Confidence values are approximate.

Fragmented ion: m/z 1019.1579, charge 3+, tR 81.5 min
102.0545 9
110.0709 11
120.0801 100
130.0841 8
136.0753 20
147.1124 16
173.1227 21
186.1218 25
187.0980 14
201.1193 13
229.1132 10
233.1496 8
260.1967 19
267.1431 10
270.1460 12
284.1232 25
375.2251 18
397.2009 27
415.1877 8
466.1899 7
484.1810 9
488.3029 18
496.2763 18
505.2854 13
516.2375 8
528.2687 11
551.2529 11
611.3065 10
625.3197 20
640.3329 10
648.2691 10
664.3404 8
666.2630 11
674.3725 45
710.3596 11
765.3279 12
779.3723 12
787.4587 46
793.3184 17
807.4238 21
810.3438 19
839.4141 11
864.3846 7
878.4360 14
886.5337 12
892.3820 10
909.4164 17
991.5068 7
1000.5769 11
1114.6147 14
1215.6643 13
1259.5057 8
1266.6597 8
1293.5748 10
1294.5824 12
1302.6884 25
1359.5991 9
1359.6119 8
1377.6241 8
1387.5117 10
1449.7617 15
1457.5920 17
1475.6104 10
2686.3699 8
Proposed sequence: YFDNGNVVSTNTFFFSTNNVIGEIDIK
Reliability: 0.99
Precursor error: -3.0 ppm
Intensity explained: 47%
Backbone bonds with an ion: 14 of 26
Neutral mass: 3054.452 Da
Specificity: one end was not made by the enzyme
Peak assignments:
immonium E: 102.0545
immonium F: 120.0801
y1-NH3: 130.0841
immonium Y: 136.0753
y1: 147.1124
y2: 260.1967
y3: 375.2251
y4: 488.3029
y6: 674.3725
y7: 787.4587
b7-NH3: 793.3184
b7: 810.3438
y8: 886.5337
b8-NH3: 892.3820
b8: 909.4164
y9: 1000.5769
y10: 1114.6147
y11: 1215.6643
b12-H2O: 1294.5824
y12: 1302.6884
y13: 1449.7617

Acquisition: Cleaved with trypsin.